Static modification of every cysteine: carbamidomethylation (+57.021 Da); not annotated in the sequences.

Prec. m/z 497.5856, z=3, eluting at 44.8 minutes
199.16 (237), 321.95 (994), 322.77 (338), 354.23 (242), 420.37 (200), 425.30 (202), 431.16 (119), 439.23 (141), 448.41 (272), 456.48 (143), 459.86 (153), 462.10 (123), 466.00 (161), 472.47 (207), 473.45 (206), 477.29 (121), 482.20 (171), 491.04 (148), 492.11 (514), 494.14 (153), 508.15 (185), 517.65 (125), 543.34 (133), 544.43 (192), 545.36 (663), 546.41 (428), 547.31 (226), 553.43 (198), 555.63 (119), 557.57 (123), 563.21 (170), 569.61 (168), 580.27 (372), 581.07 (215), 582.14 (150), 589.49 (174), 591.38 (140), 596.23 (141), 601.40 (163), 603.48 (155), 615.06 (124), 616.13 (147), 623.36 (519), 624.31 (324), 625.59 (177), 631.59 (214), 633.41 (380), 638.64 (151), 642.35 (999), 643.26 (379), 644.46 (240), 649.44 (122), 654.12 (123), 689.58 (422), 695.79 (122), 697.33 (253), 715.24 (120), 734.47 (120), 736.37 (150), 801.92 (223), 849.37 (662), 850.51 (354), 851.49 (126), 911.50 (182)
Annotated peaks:
ion	m/z
y(3)+ +CLR	448.41
y(4)+ +P	545.36
y(5)+ +P	642.35
y(5)++	321.95
y(8)+ +PGD	911.50
y(8)++	456.48
y(10)++ +HE	589.49
y(12)++ +LS	689.58
b(5)+	580.27
b(7)+ +PG	734.47
b(8)+ +D	849.37
b(8)++	425.30
a(2)+	199.16
y(5)+ iso1	643.26
b(8)+ iso1	850.51
ID: LLSHEPGDPPCLR
Assignment confidence: secure, 99%
Modified residues: only the fixed ones | Explained intensity: 39% | Backbone bonds with an ion: 7 of 12 | Organism: Homo sapiens | Measured neutral mass: 1489.735 Da | Cleavage: one end was not made by the enzyme

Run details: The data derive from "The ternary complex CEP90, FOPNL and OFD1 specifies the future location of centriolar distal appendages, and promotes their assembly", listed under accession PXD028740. The sample analysed here came from Homo sapiens. Sample details: strain: HEK293 Flp-In T-REx; material: centrosome-nucleus complexes; extract: streptavidin pull-down (BioID). The peptides come from proteins digested with trypsin. Fragment spectra were generated by CID and measured on Orbitrap Fusion. Low-resolution MS/MS; allow 0.5 m/z on fragment masses.